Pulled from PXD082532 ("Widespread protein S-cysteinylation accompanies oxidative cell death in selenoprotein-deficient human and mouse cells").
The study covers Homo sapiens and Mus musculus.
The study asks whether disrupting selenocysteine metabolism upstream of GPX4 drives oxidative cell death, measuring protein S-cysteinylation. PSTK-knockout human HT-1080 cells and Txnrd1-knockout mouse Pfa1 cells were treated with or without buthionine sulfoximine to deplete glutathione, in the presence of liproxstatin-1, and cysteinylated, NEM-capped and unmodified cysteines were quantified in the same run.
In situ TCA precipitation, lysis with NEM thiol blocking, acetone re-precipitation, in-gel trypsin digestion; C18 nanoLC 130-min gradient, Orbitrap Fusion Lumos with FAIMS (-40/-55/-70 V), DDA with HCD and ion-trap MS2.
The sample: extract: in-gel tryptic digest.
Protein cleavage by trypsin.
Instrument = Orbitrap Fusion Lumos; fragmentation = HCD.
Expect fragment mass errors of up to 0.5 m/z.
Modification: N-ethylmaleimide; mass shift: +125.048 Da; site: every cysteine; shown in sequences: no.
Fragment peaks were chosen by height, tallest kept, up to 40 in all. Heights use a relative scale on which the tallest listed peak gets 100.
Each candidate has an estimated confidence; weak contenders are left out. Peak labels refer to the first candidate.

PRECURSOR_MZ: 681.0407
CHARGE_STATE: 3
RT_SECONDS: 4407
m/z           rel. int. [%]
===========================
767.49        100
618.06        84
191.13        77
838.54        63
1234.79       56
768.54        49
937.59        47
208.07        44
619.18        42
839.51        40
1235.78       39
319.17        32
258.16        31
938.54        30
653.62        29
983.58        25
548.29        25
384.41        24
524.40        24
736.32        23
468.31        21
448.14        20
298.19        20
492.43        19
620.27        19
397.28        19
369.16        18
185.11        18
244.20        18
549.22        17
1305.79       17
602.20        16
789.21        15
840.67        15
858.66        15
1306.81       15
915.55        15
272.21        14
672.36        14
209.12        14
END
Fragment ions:
y2 +PK 244.20
y7 767.49
y7 2+ 384.41
y8 +A 838.54
y9 +V 937.59
y12 +PSL 1234.79
y12 2+ 618.06
y13 +A 1305.79
y13 2+ 653.62
y16 2+ +TAV 789.21
b6 2+ 319.17
b7 +V 736.32
b12 2+ 602.20
y4-H2O 468.31
b4-NH3 448.14
b5-H2O 548.29
y7 13C 768.54
y8 13C 839.51
y9 13C 938.54
y12 13C 1235.78
y13 13C 1306.81
Peptide call: QGQETAVAPSLVAPALNKPK with a sodium ion in place of a proton (+21.982 Da) (unlocalised)
Confidence: 40%